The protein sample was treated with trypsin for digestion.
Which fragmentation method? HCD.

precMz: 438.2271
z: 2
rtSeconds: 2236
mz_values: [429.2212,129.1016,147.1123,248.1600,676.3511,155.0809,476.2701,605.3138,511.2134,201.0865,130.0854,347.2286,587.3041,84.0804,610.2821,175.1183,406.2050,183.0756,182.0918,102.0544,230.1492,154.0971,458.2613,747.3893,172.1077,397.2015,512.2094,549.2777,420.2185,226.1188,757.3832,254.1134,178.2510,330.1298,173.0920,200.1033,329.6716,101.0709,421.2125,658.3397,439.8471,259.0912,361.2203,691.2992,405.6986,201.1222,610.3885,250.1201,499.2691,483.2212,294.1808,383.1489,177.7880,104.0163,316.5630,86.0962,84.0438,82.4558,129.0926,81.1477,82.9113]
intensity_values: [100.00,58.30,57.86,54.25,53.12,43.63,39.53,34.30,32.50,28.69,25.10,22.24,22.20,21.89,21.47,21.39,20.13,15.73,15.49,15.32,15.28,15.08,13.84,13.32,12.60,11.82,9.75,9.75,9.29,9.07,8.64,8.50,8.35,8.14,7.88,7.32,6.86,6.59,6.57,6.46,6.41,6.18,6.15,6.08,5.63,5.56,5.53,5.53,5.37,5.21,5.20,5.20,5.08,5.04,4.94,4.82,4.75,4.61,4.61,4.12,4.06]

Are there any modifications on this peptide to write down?
None.

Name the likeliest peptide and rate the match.
QAAEEVTK - 0.99

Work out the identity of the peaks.
* 429.2212 = parent-H2O^2
* 129.1016 = y1-H2O
* 147.1123 = y1
* 248.1600 = y2
* 676.3511 = y6
* 476.2701 = y4
* 605.3138 = y5
* 511.2134 = b5-H2O
* 201.0865 = int AE
* 130.0854 = y1-NH3
* 347.2286 = y3
* 587.3041 = y5-H2O
* 84.0804 = immonium K-NH3
* 610.2821 = b6-H2O
* 183.0756 = b2-NH3
* 182.0918 = b2-H2O
* 102.0544 = immonium E
* 230.1492 = y2-H2O
* 458.2613 = y4-H2O
* 747.3893 = y7
* 172.1077 = a2
* 254.1134 = b3-NH3
* 330.1298 = int AEE
* 173.0920 = int AE-CO
* 200.1033 = b2
* 329.6716 = y6-H2O^2
* 101.0709 = a1
* 658.3397 = y6-H2O
* 259.0912 = int EE
* 201.1222 = int VT
* 84.0438 = immonium E-H2O

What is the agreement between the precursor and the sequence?
0.0 ppm, based on a calculated m/z of 438.2271.

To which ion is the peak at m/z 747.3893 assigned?
At m/z 747.3893: y7, corresponding to the last 7 residues (AAEEVTK), charge 1+.